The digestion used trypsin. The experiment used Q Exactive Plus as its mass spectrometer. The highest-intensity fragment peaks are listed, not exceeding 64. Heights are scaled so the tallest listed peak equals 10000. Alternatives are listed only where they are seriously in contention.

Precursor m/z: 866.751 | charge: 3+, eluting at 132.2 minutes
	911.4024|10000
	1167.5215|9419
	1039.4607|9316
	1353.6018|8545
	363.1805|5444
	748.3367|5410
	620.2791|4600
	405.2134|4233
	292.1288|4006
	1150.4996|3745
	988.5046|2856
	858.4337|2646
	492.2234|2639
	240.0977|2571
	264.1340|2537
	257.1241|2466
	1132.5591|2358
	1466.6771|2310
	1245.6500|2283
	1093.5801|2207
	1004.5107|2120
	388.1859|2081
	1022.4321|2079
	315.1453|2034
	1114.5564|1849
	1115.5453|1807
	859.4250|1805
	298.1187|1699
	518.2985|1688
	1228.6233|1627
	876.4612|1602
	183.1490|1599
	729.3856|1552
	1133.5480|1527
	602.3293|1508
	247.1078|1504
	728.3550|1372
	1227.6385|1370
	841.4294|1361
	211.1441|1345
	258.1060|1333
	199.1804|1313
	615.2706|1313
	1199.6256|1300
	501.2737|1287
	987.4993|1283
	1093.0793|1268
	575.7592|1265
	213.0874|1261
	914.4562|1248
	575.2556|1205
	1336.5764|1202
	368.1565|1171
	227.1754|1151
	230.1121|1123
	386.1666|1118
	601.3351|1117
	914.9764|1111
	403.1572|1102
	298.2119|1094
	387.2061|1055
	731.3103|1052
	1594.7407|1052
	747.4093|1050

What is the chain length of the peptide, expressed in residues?
Number of residues: 20.

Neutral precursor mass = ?
2597.231 Da = 3 × (m/z − 1.00728).

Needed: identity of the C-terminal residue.
The residue is arginine (R).

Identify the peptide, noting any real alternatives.
QYLLTQEQQLWQQYQQEGMR
Posterior probability: 0.99

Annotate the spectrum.
y7 911.4024, y9 1167.5215, y8 1039.4607, y10 1353.6018, y3 363.1805, y6 748.3367, y5 620.2791, b3 405.2134, b2 292.1288, y9-NH3 1150.4996, b7-H2O 858.4337, y4 492.2234, int(QE-H2O) 240.0977, a2 264.1340, int(QQ) 257.1241, b9 1132.5591, y11 1466.6771, b10 1245.6500, b8 1004.5107, b3-NH3 388.1859, y8-NH3 1022.4321, int(WQ) 315.1453, b9-H2O 1114.5564, b9-NH3 1115.5453, b7-NH3 859.4250, b4 518.2985, b10-NH3 1228.6233, b6-H2O 729.3856, b10-H2O 1227.6385, int(QE) 258.1060, int(LL-CO) 199.1804, b4-NH3 501.2737, y9-NH3++ 575.7592, y9-H2O++ 575.2556, y10-NH3 1336.5764, int(QEQ-H2O) 368.1565, int(LL) 227.1754, int(TQ) 230.1121, int(QEQ) 386.1666, b5-H2O 601.3351, b3-H2O 387.2061, y6-NH3 731.3103, y12 1594.7407, b6 747.4093

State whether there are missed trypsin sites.
No site was missed.